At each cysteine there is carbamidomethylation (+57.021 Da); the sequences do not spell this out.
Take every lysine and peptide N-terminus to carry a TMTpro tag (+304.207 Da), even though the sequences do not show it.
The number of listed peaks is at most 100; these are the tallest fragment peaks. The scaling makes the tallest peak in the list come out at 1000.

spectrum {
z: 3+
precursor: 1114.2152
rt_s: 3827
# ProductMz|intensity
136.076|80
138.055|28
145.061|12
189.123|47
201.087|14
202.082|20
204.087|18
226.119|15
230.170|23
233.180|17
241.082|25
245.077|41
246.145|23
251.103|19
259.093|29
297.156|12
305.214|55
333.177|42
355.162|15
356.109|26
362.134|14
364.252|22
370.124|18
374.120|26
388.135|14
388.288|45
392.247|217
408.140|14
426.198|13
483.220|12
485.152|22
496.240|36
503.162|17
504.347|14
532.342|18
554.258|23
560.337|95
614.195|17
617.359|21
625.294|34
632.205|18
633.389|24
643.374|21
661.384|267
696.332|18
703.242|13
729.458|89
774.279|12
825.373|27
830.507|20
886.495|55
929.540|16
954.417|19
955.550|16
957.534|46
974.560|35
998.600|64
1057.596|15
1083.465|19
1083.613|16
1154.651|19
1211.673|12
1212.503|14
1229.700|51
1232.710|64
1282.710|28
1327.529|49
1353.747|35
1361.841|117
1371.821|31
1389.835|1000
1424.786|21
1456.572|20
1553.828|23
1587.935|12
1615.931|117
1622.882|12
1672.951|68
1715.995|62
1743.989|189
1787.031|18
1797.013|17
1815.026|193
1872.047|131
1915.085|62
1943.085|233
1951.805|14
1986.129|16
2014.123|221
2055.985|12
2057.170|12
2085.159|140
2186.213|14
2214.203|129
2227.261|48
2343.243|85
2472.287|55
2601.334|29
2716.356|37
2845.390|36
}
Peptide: SPATPQAKPEGAAGAAAEEEEDEYSGGL 99%
PTMs: only the fixed ones
Chemical formula: C130[13C]14H224N32[15N]4O54
Cleavages seen: 23 of 27
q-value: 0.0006
From protein: Gamma-soluble NSF attachment protein (Napg, A6IXL2)
Protein positions: 284-311
Neutral mass: 3339.624 Da
Specificity: one end was not made by the enzyme
Order not fixed by the main ion series: P2-A3, P5-Q6, P9-E10, G27-L28
Ions assigned:
  1389.84 b8
  661.38 b4
  1943.09 b15
  2014.12 b16
  392.25 b1
  1815.03 b13
  1743.99 b12
  2085.16 b17
  1872.05 b14
  2214.20 b18
  1361.84 a8
  1615.93 b10
  560.34 b3
  729.46 PQAK internal
  2343.24 b19
  136.08 imm(Y)
  1672.95 b11
  1716.00 a12
  1915.09 a15
  305.21 whole tag
  886.50 b6
  2472.29 b20
  1327.53 y12
  189.12 y2
  957.53 b7
  333.18 y4
  245.08 ED internal
  2716.36 b22
  2845.39 b23
  496.24 y5
  1371.82 b8-H2O
  259.09 EE internal
  2601.33 b21
  356.11 EED-H2O internal
  374.12 EED internal
  241.08 EE-H2O internal
  633.39 a4
  246.15 y3
  364.25 a1
  643.37 b4-H2O
  202.08 SGG internal
  251.10 YS internal
  532.34 a3
  1787.03 a13
  370.12 EEE-H2O internal
  503.16 EEED internal
  1797.01 b13-H2O
  929.54 a7
  955.55 PQAKPE internal
  1986.13 a16
  355.16 PEGA internal
  226.12 PQ internal
  408.14 DEY internal
  504.35 AK internal
  2186.21 a18
  388.14 EEE internal
  1951.81 y20
  201.09 AE internal
  426.20 PEGAA internal
  145.06 SG internal
  2057.17 a17
  1587.94 a10
  297.16 PQA internal
  483.22 PEGAAG internal

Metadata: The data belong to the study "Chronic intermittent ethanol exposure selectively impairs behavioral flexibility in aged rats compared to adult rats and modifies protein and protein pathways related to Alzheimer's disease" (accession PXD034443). Sample species: Rattus norvegicus. Sample details: material: hippocampus; time: aged (70 weeks old at start); tmt mix: ethanol gavage and water gavage rats; fraction: 13. The sample was digested using trypsin. Analysis was carried out on Q Exactive HF.